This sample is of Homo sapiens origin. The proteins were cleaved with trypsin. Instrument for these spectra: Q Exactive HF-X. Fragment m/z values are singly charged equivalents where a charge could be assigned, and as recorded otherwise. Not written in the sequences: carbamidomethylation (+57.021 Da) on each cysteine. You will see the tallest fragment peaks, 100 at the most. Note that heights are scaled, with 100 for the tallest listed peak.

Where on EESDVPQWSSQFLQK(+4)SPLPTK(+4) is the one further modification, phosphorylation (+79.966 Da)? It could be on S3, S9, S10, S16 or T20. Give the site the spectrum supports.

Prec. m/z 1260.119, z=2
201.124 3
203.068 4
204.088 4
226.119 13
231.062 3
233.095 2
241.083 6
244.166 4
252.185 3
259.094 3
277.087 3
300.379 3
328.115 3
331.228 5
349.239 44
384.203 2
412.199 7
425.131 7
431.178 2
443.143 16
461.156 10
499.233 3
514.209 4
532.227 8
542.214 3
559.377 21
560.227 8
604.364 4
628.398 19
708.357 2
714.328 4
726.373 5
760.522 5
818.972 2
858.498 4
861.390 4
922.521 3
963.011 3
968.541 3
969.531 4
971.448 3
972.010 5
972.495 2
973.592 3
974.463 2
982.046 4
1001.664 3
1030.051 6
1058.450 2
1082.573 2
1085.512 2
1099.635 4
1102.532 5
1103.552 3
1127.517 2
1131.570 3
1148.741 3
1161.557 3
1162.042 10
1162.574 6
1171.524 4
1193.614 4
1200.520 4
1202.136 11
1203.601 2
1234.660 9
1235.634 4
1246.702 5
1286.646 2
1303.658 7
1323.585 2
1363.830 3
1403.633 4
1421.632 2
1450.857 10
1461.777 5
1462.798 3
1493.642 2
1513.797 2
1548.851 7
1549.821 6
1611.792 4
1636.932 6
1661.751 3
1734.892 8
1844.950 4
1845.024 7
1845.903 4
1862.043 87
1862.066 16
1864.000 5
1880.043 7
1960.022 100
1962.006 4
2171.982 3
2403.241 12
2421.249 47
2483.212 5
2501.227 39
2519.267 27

For y2 at 252.185, y3 at 349.239 and y5 at 559.377, S16 gives a match and placement on T20 gives none. The signal assigned to y6 at 726.373, y7 at 858.498 and y10 at 1246.702 is compatible with S16 and not with S10. S16, not S9, is consistent with y6 at 726.373, y10 at 1246.702 and y12 at 1461.777. The site of modification is S16; the peptide is EESDVPQWSSQFLQK(+4)S(ph)PLPTK(+4).

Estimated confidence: 99%
Fragment annotation: y16 1960.022; y16-H3PO4 1862.043; y3 349.239; y5 559.377; y6-H3PO4 628.398; b4-H2O 443.143; internal PQ 226.119; b4 461.156; y13-H3PO4 1450.857; y14 1734.892; a5 532.227; b5 560.227; y13 1548.851; internal PQW 412.199; y14-H3PO4 1636.932; y17²⁺ 1030.051; b2-H2O 241.083; y16-NH3²⁺ 972.010; y10 1246.702; y6 726.373; y7-H3PO4 760.522; y12 1461.777; y3-H2O 331.228; y15-NH3 1845.903; y8-NH3 969.531; y7 858.498; y15-H2O 1844.950; y9 1099.635; internal SD 203.068; y8-H2O 968.541; b14 1661.751; b2 259.094; b5-H2O 542.214; internal PQWS 499.233; y10-H3PO4 1148.741; y9-H3PO4 1001.664; b3-H2O 328.115; y2 252.185; y12-H3PO4 1363.830; y14-H3PO4²⁺ 818.972; internal ESDV 431.178; b9 1058.450; y6-H2O 708.357